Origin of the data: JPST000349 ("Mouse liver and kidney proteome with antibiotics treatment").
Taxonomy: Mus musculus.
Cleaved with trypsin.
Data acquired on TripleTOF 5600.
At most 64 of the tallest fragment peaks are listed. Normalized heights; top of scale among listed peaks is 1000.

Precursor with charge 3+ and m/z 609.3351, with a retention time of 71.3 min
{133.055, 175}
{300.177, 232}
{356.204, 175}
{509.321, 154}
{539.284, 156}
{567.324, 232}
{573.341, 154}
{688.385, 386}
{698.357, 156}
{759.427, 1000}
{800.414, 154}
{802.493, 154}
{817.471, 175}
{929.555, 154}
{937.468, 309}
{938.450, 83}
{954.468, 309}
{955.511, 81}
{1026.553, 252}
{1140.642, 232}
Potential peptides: {"WLLLC(+57.02)NPGLADLIAEK": 0.90}
PTMs: carbamidomethylation on C5
Molecular formula: C84H136N20O23S
Calculated monoisotopic mass: 1824.9808 Da
Mass error: +1.5 ppm
Explained intensity: 54%
Observed mass: 1824.983 Da
Peak identities:
{133.055, 175} unknown
{300.177, 232} unknown
{356.204, 175} unknown
{509.321, 154} unknown
{539.284, 156} unknown
{567.324, 232} unknown
{573.341, 154} unknown
{688.385, 386} y6
{698.357, 156} y13-18^2
{759.427, 1000} y7
{800.414, 154} b6
{802.493, 154} unknown
{817.471, 175} unknown
{929.555, 154} unknown
{937.468, 309} b8-17
{938.450, 83} unknown
{954.468, 309} b8
{955.511, 81} unknown
{1026.553, 252} unknown
{1140.642, 232} y11